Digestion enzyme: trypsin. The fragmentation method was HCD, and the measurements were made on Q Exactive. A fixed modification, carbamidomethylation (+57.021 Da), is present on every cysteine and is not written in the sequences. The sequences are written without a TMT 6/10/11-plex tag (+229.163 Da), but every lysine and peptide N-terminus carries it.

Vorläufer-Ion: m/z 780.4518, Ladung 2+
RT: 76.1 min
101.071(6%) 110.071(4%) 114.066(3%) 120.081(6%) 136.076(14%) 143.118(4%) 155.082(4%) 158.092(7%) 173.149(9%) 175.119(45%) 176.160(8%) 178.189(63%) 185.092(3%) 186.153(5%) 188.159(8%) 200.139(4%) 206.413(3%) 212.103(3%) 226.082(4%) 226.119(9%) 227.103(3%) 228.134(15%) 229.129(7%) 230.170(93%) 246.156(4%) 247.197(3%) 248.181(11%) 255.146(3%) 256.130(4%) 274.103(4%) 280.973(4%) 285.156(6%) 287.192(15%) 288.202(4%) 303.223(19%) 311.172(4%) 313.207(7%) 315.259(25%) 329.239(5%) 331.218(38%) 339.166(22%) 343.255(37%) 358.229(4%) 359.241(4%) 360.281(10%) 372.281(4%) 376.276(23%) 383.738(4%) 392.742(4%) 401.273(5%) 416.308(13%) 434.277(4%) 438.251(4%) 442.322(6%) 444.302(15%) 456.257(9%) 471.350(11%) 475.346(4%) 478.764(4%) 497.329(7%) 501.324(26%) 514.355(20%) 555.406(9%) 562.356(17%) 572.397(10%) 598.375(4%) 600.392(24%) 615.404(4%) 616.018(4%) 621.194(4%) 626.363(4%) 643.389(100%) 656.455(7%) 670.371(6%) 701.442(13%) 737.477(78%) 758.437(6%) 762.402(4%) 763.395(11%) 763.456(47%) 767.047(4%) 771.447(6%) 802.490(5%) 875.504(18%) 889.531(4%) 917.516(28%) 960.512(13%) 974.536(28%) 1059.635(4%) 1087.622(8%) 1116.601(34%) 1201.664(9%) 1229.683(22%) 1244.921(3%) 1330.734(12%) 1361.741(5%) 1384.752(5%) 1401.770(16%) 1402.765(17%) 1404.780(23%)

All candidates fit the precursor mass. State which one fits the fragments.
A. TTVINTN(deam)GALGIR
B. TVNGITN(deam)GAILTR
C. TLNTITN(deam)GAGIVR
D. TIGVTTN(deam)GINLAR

Answer: D

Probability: 99%
Marked peaks: 158.092 (y1-NH3) | 175.119 (y1) | 229.129 (y2-NH3) | 230.170 (whole tag) | 246.156 (y2) | 274.103 (TN(deam)G internal) | 285.156 (GIN internal) | 303.223 (a1) | 331.218 (b1) | 359.241 (y3) | 416.308 (a2) | 444.302 (b2) | 456.257 (y4-NH3) | 501.324 (b3) | 572.397 (a4) | 600.392 (b4) | 626.363 (y6-NH3) | 643.389 (y6) | 701.442 (b5) | 771.447 (parent-H2O 2+) | 802.490 (b6) | 917.516 (b7) | 960.512 (y9) | 974.536 (b8) | 1087.622 (b9) | 1116.601 (y11) | 1201.664 (b10) | 1229.683 (y12)